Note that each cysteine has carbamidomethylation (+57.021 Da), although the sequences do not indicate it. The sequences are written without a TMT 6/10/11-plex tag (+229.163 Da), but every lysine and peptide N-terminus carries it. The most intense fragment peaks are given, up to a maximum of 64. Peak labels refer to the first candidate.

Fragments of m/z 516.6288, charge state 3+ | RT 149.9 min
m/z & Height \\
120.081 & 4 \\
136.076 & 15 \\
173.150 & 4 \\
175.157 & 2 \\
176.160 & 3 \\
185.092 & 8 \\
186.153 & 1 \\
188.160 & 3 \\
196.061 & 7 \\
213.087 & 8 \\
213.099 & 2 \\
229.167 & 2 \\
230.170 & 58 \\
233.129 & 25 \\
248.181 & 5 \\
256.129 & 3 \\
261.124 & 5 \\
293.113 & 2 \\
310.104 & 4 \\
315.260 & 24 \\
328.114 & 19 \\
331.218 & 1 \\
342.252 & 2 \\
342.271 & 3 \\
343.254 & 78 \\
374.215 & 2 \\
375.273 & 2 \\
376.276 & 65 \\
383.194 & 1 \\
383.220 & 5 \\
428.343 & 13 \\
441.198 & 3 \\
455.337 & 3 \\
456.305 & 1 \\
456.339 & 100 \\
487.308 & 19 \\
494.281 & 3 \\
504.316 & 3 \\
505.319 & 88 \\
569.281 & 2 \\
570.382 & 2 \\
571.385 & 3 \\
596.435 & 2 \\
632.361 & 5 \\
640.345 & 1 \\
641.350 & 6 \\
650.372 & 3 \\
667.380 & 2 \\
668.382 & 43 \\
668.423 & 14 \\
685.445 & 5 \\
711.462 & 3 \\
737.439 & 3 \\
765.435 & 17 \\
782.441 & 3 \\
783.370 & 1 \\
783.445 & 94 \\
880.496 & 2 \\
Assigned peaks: 376.276 [y1 +K] | 505.319 [y2 +E] | 668.382 [y3 +Y] | 765.435 [y4 +P] | 383.220 [y4 2+] | 343.254 [b1 +L] | 456.339 [b2 +L] | 668.423 [b4 +PD] | 783.445 [b5 +D] | 880.496 [b6 +P] | 487.308 [y2-H2O] | 650.372 [y3-H2O] | 374.215 [y4-H2O 2+] | 315.260 [a1] | 428.343 [a2] | 185.092 [PD-CO internal] | 213.087 [PD internal] | 233.129 [PY-CO internal] | 261.124 [PY internal] | 293.113 [YE internal] | 328.114 [PDD internal] | 441.198 [LPDD internal] | 136.076 [imm Y] | 230.170 [intact tag]
Suggested sequence: LLPDDPYEK (0.99)
Elemental formula: C66[13C]8H116N12[15N]2O21; Monoisotopic mass: 1546.8649 Da; Explained intensity: 88%; From protein: Glutathione S-transferase omega-1 (GSTO1, P78417); Protein positions: 102-110; Organism: Homo sapiens; Residues the ladder does not order: P3-D4

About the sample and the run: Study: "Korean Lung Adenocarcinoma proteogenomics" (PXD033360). Species sampled: Homo sapiens. Conditions of this sample: material: lung tissue; clinical group: never-smoker lung adenocarcinoma without EGFR or ALK alteration; extract: tryptic peptides, high-pH reversed-phase fraction, global proteome; fraction: 15. The enzyme used for digestion was trypsin. Which instrument and fragmentation? Q Exactive and HCD.